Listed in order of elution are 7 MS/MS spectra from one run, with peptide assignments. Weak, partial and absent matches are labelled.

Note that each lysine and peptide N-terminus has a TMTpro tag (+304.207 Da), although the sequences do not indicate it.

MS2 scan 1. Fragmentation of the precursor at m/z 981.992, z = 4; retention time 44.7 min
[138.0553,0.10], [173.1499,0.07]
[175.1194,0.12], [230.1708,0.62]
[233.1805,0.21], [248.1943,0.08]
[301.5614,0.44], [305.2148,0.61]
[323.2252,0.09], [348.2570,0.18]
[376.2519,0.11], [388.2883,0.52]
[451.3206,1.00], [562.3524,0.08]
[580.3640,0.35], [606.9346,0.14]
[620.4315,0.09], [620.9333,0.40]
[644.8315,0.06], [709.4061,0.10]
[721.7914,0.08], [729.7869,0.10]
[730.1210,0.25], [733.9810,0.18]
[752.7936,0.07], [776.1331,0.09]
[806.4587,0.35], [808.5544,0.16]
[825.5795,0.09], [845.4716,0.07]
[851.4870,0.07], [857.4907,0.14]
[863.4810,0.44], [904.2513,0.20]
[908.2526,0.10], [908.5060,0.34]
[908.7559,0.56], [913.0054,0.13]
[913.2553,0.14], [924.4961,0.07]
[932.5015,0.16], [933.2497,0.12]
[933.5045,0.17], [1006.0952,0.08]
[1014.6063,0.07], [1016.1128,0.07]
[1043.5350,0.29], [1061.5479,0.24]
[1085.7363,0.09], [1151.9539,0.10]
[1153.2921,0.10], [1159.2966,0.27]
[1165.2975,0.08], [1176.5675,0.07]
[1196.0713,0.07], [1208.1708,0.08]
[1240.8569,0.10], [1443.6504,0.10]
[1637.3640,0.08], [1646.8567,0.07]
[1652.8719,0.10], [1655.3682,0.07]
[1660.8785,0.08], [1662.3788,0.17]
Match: AKKPESSKDS[Phospho]S[Phospho]EDES[Phospho]GPEEK
Confidence in the match: outside chance
Other contenders: AKKPESS[Phospho]KDS[Phospho]SEDES[Phospho]GPEEK - outside chance; AKKPESS[Phospho]KDSS[Phospho]EDES[Phospho]GPEEK - outside chance; AKKPES[Phospho]SKDS[Phospho]SEDES[Phospho]GPEEK - outside chance
Fragment assignments, taking the likeliest candidate:
[138.0553,0.10] [unknown], [173.1499,0.07] [unknown]
[175.1194,0.12] [unknown], [230.1708,0.62] [unknown]
[233.1805,0.21] [unknown], [248.1943,0.08] [unknown]
[301.5614,0.44] [unknown], [305.2148,0.61] [intact tag]
[323.2252,0.09] [unknown], [348.2570,0.18] [a1]
[376.2519,0.11] [b1], [388.2883,0.52] [unknown]
[451.3206,1.00] [y1], [562.3524,0.08] [y2-H2O]
[580.3640,0.35] [y2], [606.9346,0.14] [unknown]
[620.4315,0.09] [unknown], [620.9333,0.40] [b3^2]
[644.8315,0.06] [unknown], [709.4061,0.10] [y3]
[721.7914,0.08] [unknown], [729.7869,0.10] [unknown]
[730.1210,0.25] [b9^3], [733.9810,0.18] [b5^2]
[752.7936,0.07] [unknown], [776.1331,0.09] [unknown]
[806.4587,0.35] [y4], [808.5544,0.16] [b2]
[825.5795,0.09] [unknown], [845.4716,0.07] [y5-H2O]
[851.4870,0.07] [unknown], [857.4907,0.14] [unknown]
[863.4810,0.44] [y5], [904.2513,0.20] [unknown]
[908.2526,0.10] [unknown], [908.5060,0.34] [unknown]
[908.7559,0.56] [unknown], [913.0054,0.13] [unknown]
[913.2553,0.14] [unknown], [924.4961,0.07] [unknown]
[932.5015,0.16] [y6-H3PO4], [933.2497,0.12] [unknown]
[933.5045,0.17] [y6-H3PO4 13C], [1006.0952,0.08] [unknown]
[1014.6063,0.07] [unknown], [1016.1128,0.07] [unknown]
[1043.5350,0.29] [unknown], [1061.5479,0.24] [y7-H3PO4]
[1085.7363,0.09] [unknown], [1151.9539,0.10] [unknown]
[1153.2921,0.10] [unknown], [1159.2966,0.27] [unknown]
[1165.2975,0.08] [unknown], [1176.5675,0.07] [y8-H3PO4]
[1196.0713,0.07] [unknown], [1208.1708,0.08] [unknown]
[1240.8569,0.10] [b3], [1443.6504,0.10] [unknown]
[1637.3640,0.08] [unknown], [1646.8567,0.07] [unknown]
[1652.8719,0.10] [unknown], [1655.3682,0.07] [unknown]
[1660.8785,0.08] [unknown], [1662.3788,0.17] [unknown]

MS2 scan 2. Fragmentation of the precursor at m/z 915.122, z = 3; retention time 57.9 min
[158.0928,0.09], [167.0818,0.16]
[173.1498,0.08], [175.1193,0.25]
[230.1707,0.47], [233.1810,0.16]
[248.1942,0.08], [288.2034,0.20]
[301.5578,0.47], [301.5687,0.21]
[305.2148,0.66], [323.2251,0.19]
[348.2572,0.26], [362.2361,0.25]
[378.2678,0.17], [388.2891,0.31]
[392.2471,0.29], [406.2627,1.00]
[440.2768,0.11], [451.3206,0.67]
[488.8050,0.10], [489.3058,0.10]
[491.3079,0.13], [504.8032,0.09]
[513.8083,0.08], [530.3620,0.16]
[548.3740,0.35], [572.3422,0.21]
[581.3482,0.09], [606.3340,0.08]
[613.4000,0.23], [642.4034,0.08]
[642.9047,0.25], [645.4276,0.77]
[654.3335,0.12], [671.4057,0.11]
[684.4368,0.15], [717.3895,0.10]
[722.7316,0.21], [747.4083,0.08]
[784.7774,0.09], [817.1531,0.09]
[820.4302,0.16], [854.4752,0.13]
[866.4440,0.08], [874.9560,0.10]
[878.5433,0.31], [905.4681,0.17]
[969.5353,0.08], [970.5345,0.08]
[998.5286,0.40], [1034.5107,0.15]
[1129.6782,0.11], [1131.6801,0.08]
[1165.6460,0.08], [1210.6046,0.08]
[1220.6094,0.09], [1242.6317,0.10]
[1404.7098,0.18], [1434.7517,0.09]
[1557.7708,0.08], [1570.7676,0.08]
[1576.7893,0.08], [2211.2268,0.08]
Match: SKS[Phospho]DSDTLSVETSPSSVATR selected as M+1
Confidence in the match: uncertain
Other contenders: SKSDS[Phospho]DTLSVETSPSSVATR selected as M+1 - outside chance; SKSDSDT[Phospho]LSVETSPSSVATR selected as M+1 - outside chance
Fragment assignments, taking the likeliest candidate:
[158.0928,0.09] [y1-NH3], [167.0818,0.16] [unknown]
[173.1498,0.08] [unknown], [175.1193,0.25] [y1]
[230.1707,0.47] [unknown], [233.1810,0.16] [unknown]
[248.1942,0.08] [unknown], [288.2034,0.20] [unknown]
[301.5578,0.47] [unknown], [301.5687,0.21] [unknown]
[305.2148,0.66] [intact tag], [323.2251,0.19] [unknown]
[348.2572,0.26] [unknown], [362.2361,0.25] [unknown]
[378.2678,0.17] [unknown], [388.2891,0.31] [unknown]
[392.2471,0.29] [b1], [406.2627,1.00] [unknown]
[440.2768,0.11] [unknown], [451.3206,0.67] [unknown]
[488.8050,0.10] [unknown], [489.3058,0.10] [unknown]
[491.3079,0.13] [unknown], [504.8032,0.09] [b4-H3PO4^2]
[513.8083,0.08] [unknown], [530.3620,0.16] [unknown]
[548.3740,0.35] [unknown], [572.3422,0.21] [unknown]
[581.3482,0.09] [unknown], [606.3340,0.08] [unknown]
[613.4000,0.23] [unknown], [642.4034,0.08] [unknown]
[642.9047,0.25] [unknown], [645.4276,0.77] [unknown]
[654.3335,0.12] [unknown], [671.4057,0.11] [unknown]
[684.4368,0.15] [unknown], [717.3895,0.10] [y7]
[722.7316,0.21] [unknown], [747.4083,0.08] [unknown]
[784.7774,0.09] [unknown], [817.1531,0.09] [unknown]
[820.4302,0.16] [unknown], [854.4752,0.13] [unknown]
[866.4440,0.08] [unknown], [874.9560,0.10] [unknown]
[878.5433,0.31] [unknown], [905.4681,0.17] [y9]
[969.5353,0.08] [unknown], [970.5345,0.08] [unknown]
[998.5286,0.40] [unknown], [1034.5107,0.15] [y10]
[1129.6782,0.11] [unknown], [1131.6801,0.08] [unknown]
[1165.6460,0.08] [unknown], [1210.6046,0.08] [unknown]
[1220.6094,0.09] [y12], [1242.6317,0.10] [unknown]
[1404.7098,0.18] [unknown], [1434.7517,0.09] [y14]
[1557.7708,0.08] [unknown], [1570.7676,0.08] [unknown]
[1576.7893,0.08] [unknown], [2211.2268,0.08] [unknown]

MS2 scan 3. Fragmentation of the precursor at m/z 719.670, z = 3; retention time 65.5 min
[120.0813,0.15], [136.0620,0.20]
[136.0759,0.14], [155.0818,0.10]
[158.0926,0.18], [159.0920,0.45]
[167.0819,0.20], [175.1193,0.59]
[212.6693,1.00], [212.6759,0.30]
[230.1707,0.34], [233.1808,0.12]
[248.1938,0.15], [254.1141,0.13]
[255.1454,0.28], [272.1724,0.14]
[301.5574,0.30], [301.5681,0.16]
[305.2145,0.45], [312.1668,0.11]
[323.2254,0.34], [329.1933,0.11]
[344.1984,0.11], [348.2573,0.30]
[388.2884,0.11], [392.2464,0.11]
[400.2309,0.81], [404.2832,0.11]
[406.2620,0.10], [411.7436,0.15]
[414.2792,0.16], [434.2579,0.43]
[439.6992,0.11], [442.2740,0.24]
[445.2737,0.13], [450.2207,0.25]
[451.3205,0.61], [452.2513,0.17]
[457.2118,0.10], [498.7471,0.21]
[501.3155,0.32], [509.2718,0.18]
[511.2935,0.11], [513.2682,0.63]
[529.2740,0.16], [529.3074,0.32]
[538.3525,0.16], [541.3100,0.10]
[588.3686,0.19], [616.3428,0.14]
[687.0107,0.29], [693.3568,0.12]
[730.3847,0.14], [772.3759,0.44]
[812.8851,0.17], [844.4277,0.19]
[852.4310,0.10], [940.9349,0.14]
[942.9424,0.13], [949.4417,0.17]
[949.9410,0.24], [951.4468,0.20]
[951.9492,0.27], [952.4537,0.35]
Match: EWGGTES[Phospho]PRGWEAGPR selected as M+1
Confidence in the match: favoured
Other contenders: EWGGT[Phospho]ESPRGWEAGPR selected as M+1 - outside chance
Fragment assignments, taking the likeliest candidate:
[120.0813,0.15] [unknown], [136.0620,0.20] [unknown]
[136.0759,0.14] [unknown], [155.0818,0.10] [unknown]
[158.0926,0.18] [y1-NH3], [159.0920,0.45] [imm W]
[167.0819,0.20] [unknown], [175.1193,0.59] [y1]
[212.6693,1.00] [unknown], [212.6759,0.30] [unknown]
[230.1707,0.34] [unknown], [233.1808,0.12] [unknown]
[248.1938,0.15] [unknown], [254.1141,0.13] [unknown]
[255.1454,0.28] [y2-NH3], [272.1724,0.14] [y2]
[301.5574,0.30] [unknown], [301.5681,0.16] [unknown]
[305.2145,0.45] [intact tag], [312.1668,0.11] [y3-NH3]
[323.2254,0.34] [unknown], [329.1933,0.11] [y3]
[344.1984,0.11] [unknown], [348.2573,0.30] [unknown]
[388.2884,0.11] [unknown], [392.2464,0.11] [unknown]
[400.2309,0.81] [y4], [404.2832,0.11] [unknown]
[406.2620,0.10] [a1], [411.7436,0.15] [unknown]
[414.2792,0.16] [unknown], [434.2579,0.43] [b1]
[439.6992,0.11] [unknown], [442.2740,0.24] [unknown]
[445.2737,0.13] [unknown], [450.2207,0.25] [unknown]
[451.3205,0.61] [unknown], [452.2513,0.17] [unknown]
[457.2118,0.10] [unknown], [498.7471,0.21] [unknown]
[501.3155,0.32] [unknown], [509.2718,0.18] [unknown]
[511.2935,0.11] [unknown], [513.2682,0.63] [y9^2]
[529.2740,0.16] [y5], [529.3074,0.32] [unknown]
[538.3525,0.16] [unknown], [541.3100,0.10] [unknown]
[588.3686,0.19] [unknown], [616.3428,0.14] [unknown]
[687.0107,0.29] [unknown], [693.3568,0.12] [unknown]
[730.3847,0.14] [unknown], [772.3759,0.44] [y7]
[812.8851,0.17] [y15-H3PO4^2], [844.4277,0.19] [unknown]
[852.4310,0.10] [unknown], [940.9349,0.14] [unknown]
[942.9424,0.13] [unknown], [949.4417,0.17] [unknown]
[949.9410,0.24] [unknown], [951.4468,0.20] [unknown]
[951.9492,0.27] [unknown], [952.4537,0.35] [unknown]

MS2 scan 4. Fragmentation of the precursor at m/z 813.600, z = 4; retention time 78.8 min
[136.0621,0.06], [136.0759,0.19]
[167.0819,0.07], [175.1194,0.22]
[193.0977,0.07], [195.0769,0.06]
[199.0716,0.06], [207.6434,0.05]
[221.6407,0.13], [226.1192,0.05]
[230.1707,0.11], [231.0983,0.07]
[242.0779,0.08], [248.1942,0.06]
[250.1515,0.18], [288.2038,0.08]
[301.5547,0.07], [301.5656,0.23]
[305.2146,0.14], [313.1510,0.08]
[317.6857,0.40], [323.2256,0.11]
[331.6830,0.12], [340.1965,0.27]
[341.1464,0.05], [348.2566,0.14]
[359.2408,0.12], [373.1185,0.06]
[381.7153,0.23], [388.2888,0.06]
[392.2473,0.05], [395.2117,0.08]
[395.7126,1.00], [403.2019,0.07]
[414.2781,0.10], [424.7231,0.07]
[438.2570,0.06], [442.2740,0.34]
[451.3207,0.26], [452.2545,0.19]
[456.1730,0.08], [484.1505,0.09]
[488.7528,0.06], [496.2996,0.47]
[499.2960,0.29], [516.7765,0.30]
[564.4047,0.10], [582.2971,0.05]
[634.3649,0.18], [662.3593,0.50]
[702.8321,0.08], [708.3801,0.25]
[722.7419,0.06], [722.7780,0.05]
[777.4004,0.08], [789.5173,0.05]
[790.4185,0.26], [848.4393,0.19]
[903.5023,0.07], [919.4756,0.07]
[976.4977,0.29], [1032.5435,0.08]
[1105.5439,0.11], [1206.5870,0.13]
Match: HGYQLEMGS[Phospho]DVDTETEGAAS[Phospho]PDHALR selected as M+1
Confidence in the match: probable
Other contenders: HGYQLEMGSDVDT[Phospho]ETEGAAS[Phospho]PDHALR selected as M+1 - outside chance
Molecular formula: C123[13C]7H203N35[15N]2O54P2S; Backbone bonds with an ion: 12 of 25
Fragment assignments, taking the likeliest candidate:
[136.0621,0.06] [unknown], [136.0759,0.19] [imm Y]
[167.0819,0.07] [unknown], [175.1194,0.22] [y1]
[193.0977,0.07] [unknown], [195.0769,0.06] [unknown]
[199.0716,0.06] [unknown], [207.6434,0.05] [unknown]
[221.6407,0.13] [b1^2], [226.1192,0.05] [unknown]
[230.1707,0.11] [unknown], [231.0983,0.07] [TE internal]
[242.0779,0.08] [unknown], [248.1942,0.06] [unknown]
[250.1515,0.18] [b2^2], [288.2038,0.08] [y2]
[301.5547,0.07] [unknown], [301.5656,0.23] [unknown]
[305.2146,0.14] [intact tag], [313.1510,0.08] [unknown]
[317.6857,0.40] [unknown], [323.2256,0.11] [unknown]
[331.6830,0.12] [b3^2], [340.1965,0.27] [unknown]
[341.1464,0.05] [unknown], [348.2566,0.14] [unknown]
[359.2408,0.12] [y3], [373.1185,0.06] [unknown]
[381.7153,0.23] [unknown], [388.2888,0.06] [unknown]
[392.2473,0.05] [unknown], [395.2117,0.08] [unknown]
[395.7126,1.00] [b4^2], [403.2019,0.07] [unknown]
[414.2781,0.10] [a1], [424.7231,0.07] [y8-H3PO4^2]
[438.2570,0.06] [unknown], [442.2740,0.34] [b1]
[451.3207,0.26] [unknown], [452.2545,0.19] [b5^2]
[456.1730,0.08] [unknown], [484.1505,0.09] [unknown]
[488.7528,0.06] [y10-H3PO4^2], [496.2996,0.47] [y4]
[499.2960,0.29] [b2], [516.7765,0.30] [b6^2]
[564.4047,0.10] [unknown], [582.2971,0.05] [b7^2]
[634.3649,0.18] [a3], [662.3593,0.50] [b3]
[702.8321,0.08] [b10-H3PO4^2], [708.3801,0.25] [y6]
[722.7419,0.06] [unknown], [722.7780,0.05] [unknown]
[777.4004,0.08] [y7-H3PO4], [789.5173,0.05] [unknown]
[790.4185,0.26] [b4], [848.4393,0.19] [y8-H3PO4]
[903.5023,0.07] [b5], [919.4756,0.07] [y9-H3PO4]
[976.4977,0.29] [y10-H3PO4], [1032.5435,0.08] [b6]
[1105.5439,0.11] [y11-H3PO4], [1206.5870,0.13] [y12-H3PO4]

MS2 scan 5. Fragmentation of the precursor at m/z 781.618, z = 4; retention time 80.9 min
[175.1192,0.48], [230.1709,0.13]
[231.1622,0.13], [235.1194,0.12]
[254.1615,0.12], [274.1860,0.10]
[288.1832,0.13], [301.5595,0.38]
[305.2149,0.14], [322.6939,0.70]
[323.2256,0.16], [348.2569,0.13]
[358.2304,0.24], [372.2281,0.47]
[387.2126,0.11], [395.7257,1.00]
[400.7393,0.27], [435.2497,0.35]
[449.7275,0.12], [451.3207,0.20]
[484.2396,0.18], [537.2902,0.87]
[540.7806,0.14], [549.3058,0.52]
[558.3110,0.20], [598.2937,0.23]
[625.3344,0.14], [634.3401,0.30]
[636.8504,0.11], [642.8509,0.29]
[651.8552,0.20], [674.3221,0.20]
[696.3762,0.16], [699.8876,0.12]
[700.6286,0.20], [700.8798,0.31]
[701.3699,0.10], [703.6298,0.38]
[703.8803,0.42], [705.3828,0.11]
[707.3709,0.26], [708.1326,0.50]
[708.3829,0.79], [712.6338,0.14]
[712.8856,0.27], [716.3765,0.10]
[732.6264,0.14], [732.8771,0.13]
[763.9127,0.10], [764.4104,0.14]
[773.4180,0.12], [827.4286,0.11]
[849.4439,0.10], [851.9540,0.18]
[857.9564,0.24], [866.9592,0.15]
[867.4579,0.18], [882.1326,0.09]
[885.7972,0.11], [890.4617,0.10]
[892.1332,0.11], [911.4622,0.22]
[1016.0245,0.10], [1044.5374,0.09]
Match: RNS[Phospho]VGS[Phospho]LDSTIEGSVISS[Phospho]PRPHQR
Confidence in the match: probable
Other contenders: RNS[Phospho]VGS[Phospho]LDSTIEGS[Phospho]VISSPRPHQR - outside chance; RNS[Phospho]VGS[Phospho]LDSTIEGSVIS[Phospho]SPRPHQR - outside chance
Molecular formula: C114[13C]7H207N38[15N]2O50P3; Backbone bonds with an ion: 6 of 23
Fragment assignments, taking the likeliest candidate:
[175.1192,0.48] [y1], [230.1709,0.13] [unknown]
[231.1622,0.13] [b1^2], [235.1194,0.12] [unknown]
[254.1615,0.12] [unknown], [274.1860,0.10] [unknown]
[288.1832,0.13] [b2^2], [301.5595,0.38] [unknown]
[305.2149,0.14] [intact tag], [322.6939,0.70] [b3-H3PO4^2]
[323.2256,0.16] [unknown], [348.2569,0.13] [unknown]
[358.2304,0.24] [unknown], [372.2281,0.47] [b4-H3PO4^2]
[387.2126,0.11] [y6-NH3^2], [395.7257,1.00] [y6^2]
[400.7393,0.27] [b5-H3PO4^2], [435.2497,0.35] [unknown]
[449.7275,0.12] [b5^2], [451.3207,0.20] [unknown]
[484.2396,0.18] [b6-H3PO4^2], [537.2902,0.87] [y4]
[540.7806,0.14] [b7-H3PO4^2], [549.3058,0.52] [unknown]
[558.3110,0.20] [unknown], [598.2937,0.23] [b8-H3PO4^2]
[625.3344,0.14] [unknown], [634.3401,0.30] [unknown]
[636.8504,0.11] [unknown], [642.8509,0.29] [unknown]
[651.8552,0.20] [y12-H3PO4^2], [674.3221,0.20] [unknown]
[696.3762,0.16] [unknown], [699.8876,0.12] [unknown]
[700.6286,0.20] [unknown], [700.8798,0.31] [unknown]
[701.3699,0.10] [unknown], [703.6298,0.38] [unknown]
[703.8803,0.42] [unknown], [705.3828,0.11] [unknown]
[707.3709,0.26] [unknown], [708.1326,0.50] [unknown]
[708.3829,0.79] [unknown], [712.6338,0.14] [unknown]
[712.8856,0.27] [unknown], [716.3765,0.10] [y13-H3PO4^2]
[732.6264,0.14] [unknown], [732.8771,0.13] [unknown]
[763.9127,0.10] [unknown], [764.4104,0.14] [unknown]
[773.4180,0.12] [y6-NH3], [827.4286,0.11] [unknown]
[849.4439,0.10] [unknown], [851.9540,0.18] [unknown]
[857.9564,0.24] [unknown], [866.9592,0.15] [y16-H3PO4^2]
[867.4579,0.18] [y16-H3PO4^2 13C], [882.1326,0.09] [unknown]
[885.7972,0.11] [unknown], [890.4617,0.10] [unknown]
[892.1332,0.11] [unknown], [911.4622,0.22] [unknown]
[1016.0245,0.10] [unknown], [1044.5374,0.09] [unknown]

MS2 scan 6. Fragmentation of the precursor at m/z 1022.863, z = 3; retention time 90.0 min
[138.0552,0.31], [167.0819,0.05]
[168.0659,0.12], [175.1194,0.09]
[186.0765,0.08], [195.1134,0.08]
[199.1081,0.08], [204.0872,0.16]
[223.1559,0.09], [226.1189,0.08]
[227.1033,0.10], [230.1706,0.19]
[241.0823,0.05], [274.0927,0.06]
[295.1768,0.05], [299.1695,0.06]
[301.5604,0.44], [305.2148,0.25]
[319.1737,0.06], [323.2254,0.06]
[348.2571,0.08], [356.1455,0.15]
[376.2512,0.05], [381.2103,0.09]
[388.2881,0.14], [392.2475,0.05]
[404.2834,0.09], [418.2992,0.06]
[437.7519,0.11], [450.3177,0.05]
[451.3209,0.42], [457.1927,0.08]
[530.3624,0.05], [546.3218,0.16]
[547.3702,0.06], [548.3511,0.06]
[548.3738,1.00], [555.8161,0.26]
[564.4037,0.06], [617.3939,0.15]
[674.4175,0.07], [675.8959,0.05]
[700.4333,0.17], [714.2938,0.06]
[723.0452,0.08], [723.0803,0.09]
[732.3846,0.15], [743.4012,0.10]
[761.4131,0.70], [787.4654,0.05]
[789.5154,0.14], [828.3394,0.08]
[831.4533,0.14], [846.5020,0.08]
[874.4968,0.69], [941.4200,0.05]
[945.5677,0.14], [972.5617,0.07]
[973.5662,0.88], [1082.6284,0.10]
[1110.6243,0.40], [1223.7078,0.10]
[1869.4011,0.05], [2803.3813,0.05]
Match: PGSSQLVHIPEETQENISTS[Phospho]PK
Confidence in the match: favoured
Fragment assignments:
[138.0552,0.31] [unknown], [167.0819,0.05] [unknown]
[168.0659,0.12] [unknown], [175.1194,0.09] [unknown]
[186.0765,0.08] [unknown], [195.1134,0.08] [unknown]
[199.1081,0.08] [PE-CO internal], [204.0872,0.16] [unknown]
[223.1559,0.09] [unknown], [226.1189,0.08] [unknown]
[227.1033,0.10] [PE internal], [230.1706,0.19] [unknown]
[241.0823,0.05] [unknown], [274.0927,0.06] [unknown]
[295.1768,0.05] [unknown], [299.1695,0.06] [unknown]
[301.5604,0.44] [unknown], [305.2148,0.25] [intact tag]
[319.1737,0.06] [unknown], [323.2254,0.06] [unknown]
[348.2571,0.08] [unknown], [356.1455,0.15] [PEE internal]
[376.2512,0.05] [unknown], [381.2103,0.09] [unknown]
[388.2881,0.14] [unknown], [392.2475,0.05] [unknown]
[404.2834,0.09] [unknown], [418.2992,0.06] [unknown]
[437.7519,0.11] [unknown], [450.3177,0.05] [unknown]
[451.3209,0.42] [y1], [457.1927,0.08] [PEET internal]
[530.3624,0.05] [y2-H2O], [546.3218,0.16] [b3]
[547.3702,0.06] [unknown], [548.3511,0.06] [unknown]
[548.3738,1.00] [y2], [555.8161,0.26] [b8^2]
[564.4037,0.06] [unknown], [617.3939,0.15] [y3-H3PO4]
[674.4175,0.07] [unknown], [675.8959,0.05] [unknown]
[700.4333,0.17] [unknown], [714.2938,0.06] [PEETQE internal]
[723.0452,0.08] [unknown], [723.0803,0.09] [unknown]
[732.3846,0.15] [unknown], [743.4012,0.10] [b5-H2O]
[761.4131,0.70] [b5], [787.4654,0.05] [unknown]
[789.5154,0.14] [unknown], [828.3394,0.08] [unknown]
[831.4533,0.14] [b13-H2O^2], [846.5020,0.08] [a6]
[874.4968,0.69] [b6], [941.4200,0.05] [unknown]
[945.5677,0.14] [a7], [972.5617,0.07] [unknown]
[973.5662,0.88] [b7], [1082.6284,0.10] [a8]
[1110.6243,0.40] [b8], [1223.7078,0.10] [b9]
[1869.4011,0.05] [unknown], [2803.3813,0.05] [unknown]

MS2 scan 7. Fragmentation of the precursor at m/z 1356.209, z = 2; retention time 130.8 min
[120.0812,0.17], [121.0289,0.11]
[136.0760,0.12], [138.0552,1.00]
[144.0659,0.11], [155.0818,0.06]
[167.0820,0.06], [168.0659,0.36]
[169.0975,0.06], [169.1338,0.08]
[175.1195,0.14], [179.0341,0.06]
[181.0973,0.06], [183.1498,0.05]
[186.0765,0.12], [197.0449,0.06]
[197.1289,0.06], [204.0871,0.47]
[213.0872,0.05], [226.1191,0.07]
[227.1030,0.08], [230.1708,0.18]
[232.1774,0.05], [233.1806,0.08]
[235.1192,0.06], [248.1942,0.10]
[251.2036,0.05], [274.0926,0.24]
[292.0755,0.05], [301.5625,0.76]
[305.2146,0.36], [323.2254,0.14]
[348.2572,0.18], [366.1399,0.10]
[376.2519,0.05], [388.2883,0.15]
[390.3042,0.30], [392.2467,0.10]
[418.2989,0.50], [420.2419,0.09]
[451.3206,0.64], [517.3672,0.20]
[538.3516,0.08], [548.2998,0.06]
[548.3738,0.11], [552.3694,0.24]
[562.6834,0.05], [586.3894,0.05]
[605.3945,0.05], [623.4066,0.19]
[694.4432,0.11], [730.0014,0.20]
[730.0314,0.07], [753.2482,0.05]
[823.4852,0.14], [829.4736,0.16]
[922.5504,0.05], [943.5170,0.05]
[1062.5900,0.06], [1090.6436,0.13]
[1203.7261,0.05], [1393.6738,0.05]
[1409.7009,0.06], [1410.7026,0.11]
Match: LVS[Phospho]QDNFGFDLPAVEAATK selected as M+1
Confidence in the match: secure
Molecular formula: C107[13C]14H191N24[15N]4O39P; Backbone bonds with an ion: 10 of 18
Fragment assignments:
[120.0812,0.17] [imm F], [121.0289,0.11] [unknown]
[136.0760,0.12] [unknown], [138.0552,1.00] [unknown]
[144.0659,0.11] [unknown], [155.0818,0.06] [unknown]
[167.0820,0.06] [unknown], [168.0659,0.36] [unknown]
[169.0975,0.06] [unknown], [169.1338,0.08] [unknown]
[175.1195,0.14] [unknown], [179.0341,0.06] [unknown]
[181.0973,0.06] [unknown], [183.1498,0.05] [unknown]
[186.0765,0.12] [unknown], [197.0449,0.06] [unknown]
[197.1289,0.06] [unknown], [204.0871,0.47] [unknown]
[213.0872,0.05] [unknown], [226.1191,0.07] [unknown]
[227.1030,0.08] [unknown], [230.1708,0.18] [unknown]
[232.1774,0.05] [unknown], [233.1806,0.08] [unknown]
[235.1192,0.06] [unknown], [248.1942,0.10] [unknown]
[251.2036,0.05] [unknown], [274.0926,0.24] [unknown]
[292.0755,0.05] [unknown], [301.5625,0.76] [unknown]
[305.2146,0.36] [intact tag], [323.2254,0.14] [unknown]
[348.2572,0.18] [unknown], [366.1399,0.10] [unknown]
[376.2519,0.05] [unknown], [388.2883,0.15] [unknown]
[390.3042,0.30] [a1], [392.2467,0.10] [unknown]
[418.2989,0.50] [b1], [420.2419,0.09] [unknown]
[451.3206,0.64] [y1], [517.3672,0.20] [b2]
[538.3516,0.08] [unknown], [548.2998,0.06] [unknown]
[548.3738,0.11] [unknown], [552.3694,0.24] [y2]
[562.6834,0.05] [unknown], [586.3894,0.05] [b3-H3PO4]
[605.3945,0.05] [y3-H2O], [623.4066,0.19] [y3]
[694.4432,0.11] [y4], [730.0014,0.20] [unknown]
[730.0314,0.07] [unknown], [753.2482,0.05] [unknown]
[823.4852,0.14] [y5], [829.4736,0.16] [b5-H3PO4]
[922.5504,0.05] [y6], [943.5170,0.05] [b6-H3PO4]
[1062.5900,0.06] [unknown], [1090.6436,0.13] [y8]
[1203.7261,0.05] [y9], [1393.6738,0.05] [unknown]
[1409.7009,0.06] [b10-H3PO4], [1410.7026,0.11] [b10-H3PO4 13C]

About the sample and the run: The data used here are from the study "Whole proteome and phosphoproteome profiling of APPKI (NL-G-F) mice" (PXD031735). The biological material was derived from Mus musculus. Brain proteome and phosphoproteome of APP knock-in (NL-G-F) mice were profiled with TMT labelling and compared with wild type controls to understand molecular changes in amyloid pathology. Recorded for this sample: material: brain. Digestion protease: trypsin. Acquired on Q Exactive HF with HCD.